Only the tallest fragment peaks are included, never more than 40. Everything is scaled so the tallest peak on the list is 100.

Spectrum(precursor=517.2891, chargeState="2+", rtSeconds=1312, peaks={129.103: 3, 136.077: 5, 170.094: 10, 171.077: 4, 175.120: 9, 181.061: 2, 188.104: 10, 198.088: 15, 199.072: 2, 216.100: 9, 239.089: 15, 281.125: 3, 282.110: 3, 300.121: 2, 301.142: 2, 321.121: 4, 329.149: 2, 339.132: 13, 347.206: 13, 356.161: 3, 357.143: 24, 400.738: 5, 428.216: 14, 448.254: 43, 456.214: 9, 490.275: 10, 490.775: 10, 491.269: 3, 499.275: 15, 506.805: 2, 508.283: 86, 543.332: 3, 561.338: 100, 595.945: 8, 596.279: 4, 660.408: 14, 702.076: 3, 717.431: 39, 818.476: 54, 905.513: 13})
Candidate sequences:
  QSTGVLTATR: very high, 99%
Modified residues: none | Formula: C42H76N14O16 | Monoisotopic mass: 1032.5564 Da | Bond coverage: 8 of 9 | Source protein: Protein EVI2A (EVI2A, P22794)
Peak identities: 175.120 y1, 188.104 a2, 198.088 b2-18, 199.072 b2-17, 216.100 b2, 300.121 b3-17, 347.206 y3, 356.161 b4-18, 357.143 b4-17, 400.738 y8-18^2+, 448.254 y4, 456.214 b5-17, 508.283 parent-18^2+, 543.332 y5-18, 561.338 y5, 660.408 y6, 717.431 y7, 818.476 y8, 905.513 y9

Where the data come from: Sample organism: Homo sapiens. The fragments were produced by HCD.